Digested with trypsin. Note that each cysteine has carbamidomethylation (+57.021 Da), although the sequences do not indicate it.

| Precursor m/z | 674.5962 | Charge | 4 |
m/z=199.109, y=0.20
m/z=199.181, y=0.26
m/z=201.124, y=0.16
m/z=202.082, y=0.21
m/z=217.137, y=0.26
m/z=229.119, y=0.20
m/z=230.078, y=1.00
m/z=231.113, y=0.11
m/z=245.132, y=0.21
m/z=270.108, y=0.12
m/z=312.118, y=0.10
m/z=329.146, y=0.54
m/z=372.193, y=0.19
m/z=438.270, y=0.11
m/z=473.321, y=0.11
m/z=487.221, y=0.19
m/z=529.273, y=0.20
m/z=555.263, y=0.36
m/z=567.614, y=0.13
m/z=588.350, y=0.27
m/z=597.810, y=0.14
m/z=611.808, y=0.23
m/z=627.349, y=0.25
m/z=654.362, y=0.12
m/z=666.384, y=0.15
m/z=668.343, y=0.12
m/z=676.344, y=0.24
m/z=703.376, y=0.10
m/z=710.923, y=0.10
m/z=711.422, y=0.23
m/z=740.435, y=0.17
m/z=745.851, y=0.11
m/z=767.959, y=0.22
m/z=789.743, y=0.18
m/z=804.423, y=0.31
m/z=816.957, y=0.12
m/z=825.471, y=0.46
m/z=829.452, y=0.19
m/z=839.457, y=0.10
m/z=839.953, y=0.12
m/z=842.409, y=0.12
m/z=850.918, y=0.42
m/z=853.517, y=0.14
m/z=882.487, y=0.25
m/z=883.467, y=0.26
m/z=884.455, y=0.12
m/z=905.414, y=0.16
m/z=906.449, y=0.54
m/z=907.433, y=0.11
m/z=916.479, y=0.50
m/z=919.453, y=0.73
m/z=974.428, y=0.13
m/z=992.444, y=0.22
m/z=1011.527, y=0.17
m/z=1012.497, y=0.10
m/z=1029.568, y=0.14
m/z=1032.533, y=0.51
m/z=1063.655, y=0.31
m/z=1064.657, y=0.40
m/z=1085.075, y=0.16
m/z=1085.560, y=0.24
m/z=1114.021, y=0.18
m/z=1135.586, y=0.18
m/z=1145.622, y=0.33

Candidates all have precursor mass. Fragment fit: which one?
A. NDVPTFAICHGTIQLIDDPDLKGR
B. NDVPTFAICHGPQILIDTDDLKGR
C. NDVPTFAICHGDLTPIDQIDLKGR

The answer is NDVPTFAICHGPQILIDTDDLKGR, option B. Number of matched b and y ions: 10 for A, 14 for B and 10 for C.

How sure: 0.99
Peaks accounted for: 202.082 a2, 230.078 b2, 312.118 b3-NH3, 329.146 b3, 473.321 y4, 588.350 y5, 703.376 y6, 789.743 y21+++, 804.423 y7, 839.457 y15++, 839.953 y15++ isotope, 919.453 y8, 1011.527 y18++, 1032.533 y9, 1085.075 y19++, 1135.586 y20++, 1145.622 y10